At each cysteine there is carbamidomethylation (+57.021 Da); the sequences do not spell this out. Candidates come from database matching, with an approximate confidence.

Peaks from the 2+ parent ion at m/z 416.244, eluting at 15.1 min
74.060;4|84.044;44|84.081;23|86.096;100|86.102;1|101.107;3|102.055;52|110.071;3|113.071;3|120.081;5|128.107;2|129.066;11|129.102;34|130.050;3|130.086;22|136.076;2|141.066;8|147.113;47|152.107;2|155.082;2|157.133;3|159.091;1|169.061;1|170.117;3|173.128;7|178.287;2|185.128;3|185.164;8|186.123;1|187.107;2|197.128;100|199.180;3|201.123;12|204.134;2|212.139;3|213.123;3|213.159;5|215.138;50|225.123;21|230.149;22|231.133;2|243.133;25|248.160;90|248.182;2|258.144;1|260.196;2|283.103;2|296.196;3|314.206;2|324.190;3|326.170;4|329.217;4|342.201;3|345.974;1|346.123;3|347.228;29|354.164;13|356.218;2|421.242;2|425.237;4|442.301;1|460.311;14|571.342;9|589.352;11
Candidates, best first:
- ELELVTK, probability 0.99
Modified residues: none | Elemental formula: C37H66N8O13 | Explained intensity: 78% | Backbone bonds with an ion: 5 of 6 | Organism: Homo sapiens | Observed mass: 830.473 Da | Stretches of unproven order: E1-L2
Ion assignments: 74.060 (Imm-T), 84.044 (Imm-E-H2O), 84.081 (Imm-K-NH3), 86.096 (Imm-L/I), 101.107 (Imm-K), 102.055 (a1), 129.102 (y1-H2O), 130.086 (y1-NH3), 147.113 (y1), 173.128 (int VT-CO), 185.164 (int LV-CO), 201.123 (int VT), 213.159 (int LV), 215.138 (a2), 225.123 (b2-H2O), 230.149 (y2-H2O), 231.133 (y2-NH3), 243.133 (b2), 248.160 (y2), 296.196 (int LVT-H2O), 314.206 (int LVT), 324.190 (int ELV-H2O), 329.217 (y3-H2O), 342.201 (int ELV), 347.228 (y3), 354.164 (b3-H2O), 356.218 (int LEL), 442.301 (y4-H2O), 460.311 (y4), 571.342 (y5-H2O), 589.352 (y5)

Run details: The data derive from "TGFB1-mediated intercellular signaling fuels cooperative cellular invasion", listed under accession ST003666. Sample: Homo sapiens. Sample details: material: conditioned medium; strain: follower subpopulation. Digestion of the proteins employed trypsin. Tandem mass spectra were obtained on Thermo Orbitrap Fusion Lumos Tribrid by means of HCD fragmentation.